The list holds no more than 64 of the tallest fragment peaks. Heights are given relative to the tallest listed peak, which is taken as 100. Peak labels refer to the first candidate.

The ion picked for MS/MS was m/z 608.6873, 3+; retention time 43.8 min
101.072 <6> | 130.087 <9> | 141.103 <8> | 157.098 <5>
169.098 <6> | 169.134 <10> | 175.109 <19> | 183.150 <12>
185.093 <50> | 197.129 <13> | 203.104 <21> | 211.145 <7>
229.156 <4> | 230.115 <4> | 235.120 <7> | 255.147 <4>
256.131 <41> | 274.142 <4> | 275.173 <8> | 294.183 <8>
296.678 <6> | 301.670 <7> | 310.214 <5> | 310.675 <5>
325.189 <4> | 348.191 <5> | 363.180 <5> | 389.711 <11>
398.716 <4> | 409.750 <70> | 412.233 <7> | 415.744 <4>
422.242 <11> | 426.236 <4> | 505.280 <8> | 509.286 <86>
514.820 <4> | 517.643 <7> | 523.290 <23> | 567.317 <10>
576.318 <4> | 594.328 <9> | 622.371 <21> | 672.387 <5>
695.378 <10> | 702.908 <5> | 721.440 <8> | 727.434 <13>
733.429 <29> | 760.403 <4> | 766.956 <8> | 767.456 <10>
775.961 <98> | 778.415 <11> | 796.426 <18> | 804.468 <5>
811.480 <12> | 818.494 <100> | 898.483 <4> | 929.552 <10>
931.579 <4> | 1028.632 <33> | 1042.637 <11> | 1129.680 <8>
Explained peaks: 101.07 (imm Q); 130.09 (y1-NH3); 141.10 (AP-CO internal); 169.10 (AP internal); 169.13 (PV-CO internal); 175.11 (a2); 183.15 (PL-CO internal); 185.09 (b2-H2O); 197.13 (PV internal); 203.10 (b2); 211.15 (PL internal); 230.12 (QT internal); 235.12 (PH internal); 255.15 (y4++); 256.13 (b3-H2O); 274.14 (b3); 275.17 (y2); 294.18 (PPV internal); 310.21 (LPV internal); 325.19 (PVQ internal); 363.18 (PHQ internal); 409.75 (y7++); 412.23 (y3); 422.24 (PPVQ internal); 426.24 (PVQT internal); 509.29 (y4); 514.82 (y9++); 517.64 (y14+++); 523.29 (PPVQT internal); 567.32 (b6); 622.37 (y5); 672.39 (PVIPHQ internal); 695.38 (b7); 721.44 (y6); 727.43 (y13++); 766.96 (y14-H2O++); 767.46 (y14-H2O++ isotope); 775.96 (y14++); 778.42 (b8-H2O); 796.43 (b8); 811.48 (y15++); 818.49 (y7); 931.58 (y8); 1028.63 (y9); 1129.68 (y10)
Peptide call: TTAPPVQTPLPVIPHQK [firm, 99%]
Mods: none; Precursor mass error: +5.2 ppm; Backbone bonds with an ion: 13 of 16; Protein: LIM domain-binding protein 3 (LDB3, O75112); Species: Homo sapiens; Residues whose order the peaks leave open: P5-V6, Q16-K17

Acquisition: This one is from Homo sapiens. Experimental condition: clinical group: histologically normal; time: adult; material: heart; extract: basic reversed-phase peptide fractionation; method: basic reversed-phase fractionation, LTQ Orbitrap Velos; fraction: 18. The fragments were produced by HCD.